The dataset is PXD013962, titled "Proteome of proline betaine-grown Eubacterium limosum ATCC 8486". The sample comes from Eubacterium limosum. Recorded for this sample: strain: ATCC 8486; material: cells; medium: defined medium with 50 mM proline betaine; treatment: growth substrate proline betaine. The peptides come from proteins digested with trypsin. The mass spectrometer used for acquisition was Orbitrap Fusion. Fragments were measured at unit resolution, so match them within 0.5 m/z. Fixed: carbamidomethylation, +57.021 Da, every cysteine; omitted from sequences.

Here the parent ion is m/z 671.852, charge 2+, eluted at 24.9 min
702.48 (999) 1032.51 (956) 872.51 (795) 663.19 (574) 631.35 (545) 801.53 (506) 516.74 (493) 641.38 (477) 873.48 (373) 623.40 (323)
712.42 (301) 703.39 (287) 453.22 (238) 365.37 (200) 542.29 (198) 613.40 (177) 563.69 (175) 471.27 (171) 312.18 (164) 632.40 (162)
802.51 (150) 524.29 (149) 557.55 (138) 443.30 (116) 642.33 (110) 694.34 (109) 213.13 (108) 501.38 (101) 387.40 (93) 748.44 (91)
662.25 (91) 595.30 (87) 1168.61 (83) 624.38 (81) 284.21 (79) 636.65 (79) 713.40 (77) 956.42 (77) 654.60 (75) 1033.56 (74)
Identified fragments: 387.40 y3+ +VIR; 631.35 y5+ +N[Deamidated]E; 702.48 y6+ +A; 801.53 y7+ +V; 872.51 y8+ +A; 471.27 b6+; 542.29 b7+ +A; 641.38 b8+ +V; 712.42 b9+ +A; 956.42 b11+ +N[Deamidated]E; 1168.61 b13+ +VI; 284.21 b4-NH3+; 453.22 b6-H2O+; 524.29 b7-H2O+; 623.40 b8-H2O+; 694.34 b9-H2O+; 443.30 a6+; 613.40 y5-H2O+ or a8+; 663.19 parent-H2O++; 624.38 b8-H2O+ iso1; 632.40 y5+ iso1; 642.33 b8+ iso1; 703.39 y6+ iso1; 713.40 b9+ iso1; 802.51 y7+ iso1; 873.48 y8+ iso1
ID: GGEGGIAVAN[Deamidated]EVIR (secure)
Modifications: deamidation on N10
Formula: C56H95N17O21
Monoisotopic mass: 1341.6888 Da
Backbone bonds with an ion: 6 of 13
Neutral mass: 1341.689 Da